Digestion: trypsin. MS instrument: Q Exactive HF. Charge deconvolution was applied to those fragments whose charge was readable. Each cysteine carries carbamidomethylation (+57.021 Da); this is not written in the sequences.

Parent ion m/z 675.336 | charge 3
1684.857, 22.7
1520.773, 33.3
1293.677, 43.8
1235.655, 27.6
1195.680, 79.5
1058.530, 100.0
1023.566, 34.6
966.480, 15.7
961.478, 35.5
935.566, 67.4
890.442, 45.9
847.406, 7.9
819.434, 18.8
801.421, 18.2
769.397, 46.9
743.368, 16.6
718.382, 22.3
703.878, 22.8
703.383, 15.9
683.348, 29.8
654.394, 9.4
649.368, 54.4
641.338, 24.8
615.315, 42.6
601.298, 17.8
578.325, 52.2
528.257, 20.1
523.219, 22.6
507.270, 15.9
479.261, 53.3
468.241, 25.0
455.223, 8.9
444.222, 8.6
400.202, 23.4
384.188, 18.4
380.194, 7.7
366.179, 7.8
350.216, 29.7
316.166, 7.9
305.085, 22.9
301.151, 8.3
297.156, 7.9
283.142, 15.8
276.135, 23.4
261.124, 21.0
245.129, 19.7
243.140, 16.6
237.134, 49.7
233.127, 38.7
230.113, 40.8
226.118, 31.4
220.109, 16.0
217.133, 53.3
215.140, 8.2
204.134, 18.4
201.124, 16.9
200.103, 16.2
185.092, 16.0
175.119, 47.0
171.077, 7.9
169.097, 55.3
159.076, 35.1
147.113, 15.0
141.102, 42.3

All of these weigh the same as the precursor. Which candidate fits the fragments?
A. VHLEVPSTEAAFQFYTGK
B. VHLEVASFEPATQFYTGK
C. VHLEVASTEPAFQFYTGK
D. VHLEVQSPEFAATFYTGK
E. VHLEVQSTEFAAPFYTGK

The answer is C, VHLEVASTEPAFQFYTGK.

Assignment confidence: probable, 90%
Identified fragments:
y1 147.113
y2 204.134
y4 468.241
y5 615.315
y6 743.368
y7 890.442
y8 961.478
y9 1058.530
b2 237.134
b3 350.216
b4 479.261
b5 578.325
b6 649.368
b9 966.480
b7-H2O 718.382
b8-H2O 819.434
int(PAF) 316.166
int(HLE) 380.194
int(PAFQ) 444.222